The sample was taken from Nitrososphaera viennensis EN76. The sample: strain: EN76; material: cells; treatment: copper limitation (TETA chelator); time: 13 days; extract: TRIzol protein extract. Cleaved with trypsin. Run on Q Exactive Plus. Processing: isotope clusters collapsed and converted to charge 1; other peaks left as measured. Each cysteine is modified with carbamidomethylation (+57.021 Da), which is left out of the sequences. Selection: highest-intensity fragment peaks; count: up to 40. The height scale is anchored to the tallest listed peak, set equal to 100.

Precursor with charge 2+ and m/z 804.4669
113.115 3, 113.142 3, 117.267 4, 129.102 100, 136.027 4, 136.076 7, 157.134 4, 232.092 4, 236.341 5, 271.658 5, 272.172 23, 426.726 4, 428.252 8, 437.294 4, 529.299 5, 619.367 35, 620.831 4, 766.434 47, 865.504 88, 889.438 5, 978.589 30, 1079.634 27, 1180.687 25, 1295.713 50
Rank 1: ALKDTTIVFPIHPR, 99%
Modifications: none
Elemental formula: C75H122N20O19
Monoisotopic mass: 1606.9195 Da
Intensity explained: 69%
Protein match: UDP-N-acetylglucosamine 2-epimerase (NVIE_008910, A0A060HEM0)
Organism: Nitrososphaera viennensis
Stretches of unproven order: A1-K3, P10-H12, P13-R14
Ions assigned: a2+ at 157.134, y2+ at 272.172, b4+ at 428.252, b5+ at 529.299, y5+ at 619.367, y6+ at 766.434, y7+ at 865.504, y8+ at 978.589, y9+ at 1079.634, y10+ at 1180.687, y11+ at 1295.713